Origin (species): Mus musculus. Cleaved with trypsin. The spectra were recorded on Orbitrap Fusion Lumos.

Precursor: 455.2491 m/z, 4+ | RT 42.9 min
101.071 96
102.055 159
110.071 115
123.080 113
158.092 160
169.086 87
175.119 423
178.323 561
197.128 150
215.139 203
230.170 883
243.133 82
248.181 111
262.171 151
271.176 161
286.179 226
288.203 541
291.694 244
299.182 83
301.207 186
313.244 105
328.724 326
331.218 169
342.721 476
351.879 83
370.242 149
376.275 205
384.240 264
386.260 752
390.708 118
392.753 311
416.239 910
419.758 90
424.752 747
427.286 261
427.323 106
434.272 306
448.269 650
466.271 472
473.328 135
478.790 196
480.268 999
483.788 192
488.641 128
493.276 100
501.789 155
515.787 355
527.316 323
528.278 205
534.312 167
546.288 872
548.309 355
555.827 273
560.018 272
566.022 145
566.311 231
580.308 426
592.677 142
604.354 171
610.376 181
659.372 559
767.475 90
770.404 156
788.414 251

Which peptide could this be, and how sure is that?
[TMT6plex]-RANLM[Oxidation]QAEIEELR, high

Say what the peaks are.
ion	m/z
y_1	175.119
y_2	288.203
y_4	546.288
y_5	659.372
y_6	788.414
b_3++	286.179
b_4++	342.721
b_5++	416.239
b_6++	480.268
b_7++	515.787
b_8++	580.308
y_1-NH3	158.092
y_2-NH3	271.176
y_4-H2O	528.278
y_6-H2O	770.404
b_5-CH4SO	767.475
imm Q	101.071
imm E	102.055
whole tag	230.170

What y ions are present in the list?
y1, y2, y4, y5 and y6.